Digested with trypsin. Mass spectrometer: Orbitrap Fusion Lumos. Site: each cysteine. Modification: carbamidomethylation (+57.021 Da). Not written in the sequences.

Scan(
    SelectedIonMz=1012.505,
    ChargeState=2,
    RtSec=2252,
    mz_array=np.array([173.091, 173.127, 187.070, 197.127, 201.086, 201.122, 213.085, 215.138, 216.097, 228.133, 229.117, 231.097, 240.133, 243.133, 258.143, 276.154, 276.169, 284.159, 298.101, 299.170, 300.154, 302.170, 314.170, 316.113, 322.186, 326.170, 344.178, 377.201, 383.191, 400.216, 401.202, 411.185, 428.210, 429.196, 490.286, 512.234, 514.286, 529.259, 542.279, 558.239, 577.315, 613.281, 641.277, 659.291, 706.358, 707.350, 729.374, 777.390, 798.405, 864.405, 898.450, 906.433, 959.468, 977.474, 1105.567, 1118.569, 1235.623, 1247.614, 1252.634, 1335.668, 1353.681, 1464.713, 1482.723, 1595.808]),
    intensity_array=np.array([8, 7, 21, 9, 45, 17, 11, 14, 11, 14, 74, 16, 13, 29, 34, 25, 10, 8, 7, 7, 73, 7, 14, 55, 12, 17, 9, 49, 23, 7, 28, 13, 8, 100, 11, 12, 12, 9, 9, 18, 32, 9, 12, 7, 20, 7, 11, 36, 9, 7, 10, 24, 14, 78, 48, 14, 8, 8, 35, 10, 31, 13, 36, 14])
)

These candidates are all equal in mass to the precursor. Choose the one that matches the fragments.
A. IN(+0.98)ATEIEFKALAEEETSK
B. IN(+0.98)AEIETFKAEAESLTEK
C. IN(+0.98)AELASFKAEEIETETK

Answer: B

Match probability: 95%
Peaks accounted for: {"173.091": "int AE-CO", "187.070": "int N(+0.98)A", "197.127": "int LT-H2O", "201.086": "int AE", "201.122": "a2+", "213.085": "int ET-H2O", "215.138": "int LT", "229.117": "b2+", "231.097": "int ET", "243.133": "int EI", "258.143": "y2-H2O+", "276.154": "y2+", "276.169": "int FK", "284.159": "int SLT-H2O", "298.101": "int N(+0.98)AE-H2O", "300.154": "b3+", "302.170": "int SLT", "314.170": "int AEI", "316.113": "int N(+0.98)AE", "326.170": "int IET-H2O", "344.178": "int IET", "377.201": "y3+", "400.216": "int KAEA", "401.202": "a4+", "411.185": "b4-H2O+", "429.196": "b4+", "490.286": "y4+", "514.286": "a5+", "542.279": "b5+", "577.315": "y5+", "706.358": "y6+", "777.390": "y7+", "798.405": "y14++", "898.450": "y16++", "906.433": "y8+", "959.468": "y9-H2O+", "977.474": "y9+", "1105.567": "y10+", "1118.569": "b10+", "1247.614": "b11+", "1252.634": "y11+", "1335.668": "y12-H2O+", "1353.681": "y12+", "1464.713": "y13-H2O+", "1482.723": "y13+", "1595.808": "y14+"}